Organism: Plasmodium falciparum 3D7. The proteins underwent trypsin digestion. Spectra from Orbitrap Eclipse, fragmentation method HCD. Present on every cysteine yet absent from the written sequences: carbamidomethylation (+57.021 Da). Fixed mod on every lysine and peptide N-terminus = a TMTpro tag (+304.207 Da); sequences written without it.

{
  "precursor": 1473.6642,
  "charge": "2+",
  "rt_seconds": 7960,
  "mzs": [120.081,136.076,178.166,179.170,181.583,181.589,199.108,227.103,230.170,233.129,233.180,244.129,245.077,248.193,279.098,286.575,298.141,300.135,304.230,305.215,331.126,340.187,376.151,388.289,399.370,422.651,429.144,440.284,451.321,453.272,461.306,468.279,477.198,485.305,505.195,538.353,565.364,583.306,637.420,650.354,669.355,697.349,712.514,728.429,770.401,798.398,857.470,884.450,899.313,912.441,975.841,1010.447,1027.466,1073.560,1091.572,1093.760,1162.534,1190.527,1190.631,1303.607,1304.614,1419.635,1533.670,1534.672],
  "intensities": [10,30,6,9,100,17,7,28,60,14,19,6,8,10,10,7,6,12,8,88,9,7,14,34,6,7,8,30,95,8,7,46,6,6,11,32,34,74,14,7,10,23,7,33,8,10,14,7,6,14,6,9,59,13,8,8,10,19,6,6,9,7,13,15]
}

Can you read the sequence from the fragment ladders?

The precursor is at m/z 1473.6642, its charge is 2+, and its neutral mass is 2945.314 Da.

y series read C-terminus first; origin at water plus a proton (19.018):
y1 451.321: +432.303 = K(+304.21)
y2 565.364: +114.043 = N
y3 728.429: +163.065 = Y
y4 857.470: +129.041 = E
MH+ - last y ion: 2088.85 = a gap, not read here

In the b series, reading runs from the N-terminus and begins at a proton (1.007):
b1 468.279: +467.272 = Y with the terminal +304.21
b2 583.306: +115.027 = D
b3 697.349: +114.043 = N
b4 798.398: +101.049 = T
b5 912.441: +114.043 = N
b6 1027.466: +115.025 = D
b7 1190.527: +163.061 = Y
b8 1303.607: +113.080 = L/I
b10 1533.670: +230.063 = a gap consistent with D + D

Across the two ladders, b 1533.670 to the complement of y 857.470: 556.19 = a gap, not read here

So far the sequence reads YDNTNDYL<gap 230.063><gap 556.19>EYNK, with masses in place of the unread parts. Read L as L or I.

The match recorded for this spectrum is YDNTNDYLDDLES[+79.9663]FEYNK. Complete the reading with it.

DD weighs 230.054, for the gap of 230.063.
LES[+79.9663]F weighs 556.193, for the gap of 556.19.
The peptide's calculated mass is 2945.314 Da.

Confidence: 99%
Assigned peaks:
- 451.321: y1
- 305.215: whole tag
- 583.306: b2
- 1027.466: b6
- 468.279: b1
- 565.364: y2
- 728.429: y3
- 440.284: a1
- 136.076: imm(Y)
- 697.349: b3
- 1190.527: b7
- 1534.672: b10 M+1
- 857.470: y4
- 912.441: b5
- 1073.560: y6-H3PO4
- 1533.670: b10
- 1162.534: a7
- 669.355: a3
- 120.081: imm(F)
- 279.098: internal DY
- 798.398: b4
- 1010.447: b6-NH3
- 1304.614: b8 M+1
- 331.126: internal DNT
- 770.401: a4
- 884.450: a5
- 1303.607: b8